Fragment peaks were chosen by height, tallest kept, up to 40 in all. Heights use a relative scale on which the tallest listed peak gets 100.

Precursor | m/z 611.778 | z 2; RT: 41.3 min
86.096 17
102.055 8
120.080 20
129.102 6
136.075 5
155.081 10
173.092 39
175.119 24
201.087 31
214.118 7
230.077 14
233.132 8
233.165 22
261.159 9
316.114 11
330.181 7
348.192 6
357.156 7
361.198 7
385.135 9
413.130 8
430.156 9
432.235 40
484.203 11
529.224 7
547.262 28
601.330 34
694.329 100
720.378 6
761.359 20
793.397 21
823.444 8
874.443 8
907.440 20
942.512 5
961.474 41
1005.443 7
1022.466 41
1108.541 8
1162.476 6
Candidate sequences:
1. AEDNVFDAWR: very strong, 99%
Mods: none
Chemical formula: C54H75N15O18
Bonds covered: 8 of 9
Observed mass: 1221.541 Da
Stretches of unproven order: A1-E2
Marked peaks: 175.119 = y1; 361.198 = y2; 432.235 = y3; 547.262 = y4; 694.329 = y5; 793.397 = y6; 907.440 = y7; 1022.466 = y8; 201.087 = b2; 316.114 = b3; 430.156 = b4; 529.224 = b5; 1005.443 = y8-NH3; 413.130 = b4-NH3; 173.092 = a2; 214.118 = int(NV); 230.077 = int(DN); 102.055 = E immonium; 120.080 = F immonium
Probable co-eluting peptide: IFSLC(+57.02)PSLER/2 at m/z 611.32, with 261.159 = b2; 348.192 = b3; 601.330 = y5; 761.359 = y6; 874.443 = y7; 961.474 = y8; 1108.541 = y9

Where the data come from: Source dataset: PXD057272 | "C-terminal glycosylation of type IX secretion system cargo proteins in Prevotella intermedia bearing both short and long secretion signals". The biological material was derived from Prevotella intermedia ATCC 25611 = DSM 20706. Peptides were generated by digestion with trypsin. The mass spectrometer was Orbitrap Fusion Lumos.